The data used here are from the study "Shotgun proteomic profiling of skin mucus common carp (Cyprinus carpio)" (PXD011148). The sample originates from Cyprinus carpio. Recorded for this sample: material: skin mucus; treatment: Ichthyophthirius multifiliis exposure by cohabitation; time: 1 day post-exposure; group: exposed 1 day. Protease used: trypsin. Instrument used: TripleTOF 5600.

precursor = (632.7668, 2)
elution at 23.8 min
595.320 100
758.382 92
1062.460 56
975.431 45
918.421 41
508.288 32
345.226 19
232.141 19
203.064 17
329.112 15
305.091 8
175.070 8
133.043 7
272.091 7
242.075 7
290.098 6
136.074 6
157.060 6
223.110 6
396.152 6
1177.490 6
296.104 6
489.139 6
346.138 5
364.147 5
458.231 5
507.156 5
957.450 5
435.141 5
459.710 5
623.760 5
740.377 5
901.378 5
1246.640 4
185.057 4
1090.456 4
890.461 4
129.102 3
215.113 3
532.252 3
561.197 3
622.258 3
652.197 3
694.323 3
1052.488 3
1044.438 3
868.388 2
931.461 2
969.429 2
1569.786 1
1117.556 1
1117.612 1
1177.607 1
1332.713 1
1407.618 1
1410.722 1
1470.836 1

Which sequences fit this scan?
  SDSGC(+57.02)YSYLGR, 99%

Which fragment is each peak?
C(cam) immonium (133.043) | Y immonium (136.074) | a2 (175.070) | b2-H2O (185.057) | b2 (203.064) | y2-NH3 (215.113) | y2 (232.141) | b3-H2O (272.091) | b3 (290.098) | int SGC(+57.02) (305.091) | b4-H2O (329.112) | y3 (345.226) | y7(2+) (459.710) | b5-H2O (489.139) | b5 (507.156) | y4 (508.288) | y5 (595.320) | prec-H2O(2+) (623.760) | b6-H2O (652.197) | y6-H2O (740.377) | y6 (758.382) | y7-NH3 (901.378) | y7 (918.421) | y8 (975.431) | y9-H2O (1044.438) | y9 (1062.460) | y10 (1177.490)

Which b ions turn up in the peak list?
b2, b3 and b5.

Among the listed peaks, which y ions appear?
y2, y3, y4, y5, y6, y7, y8, y9 and y10.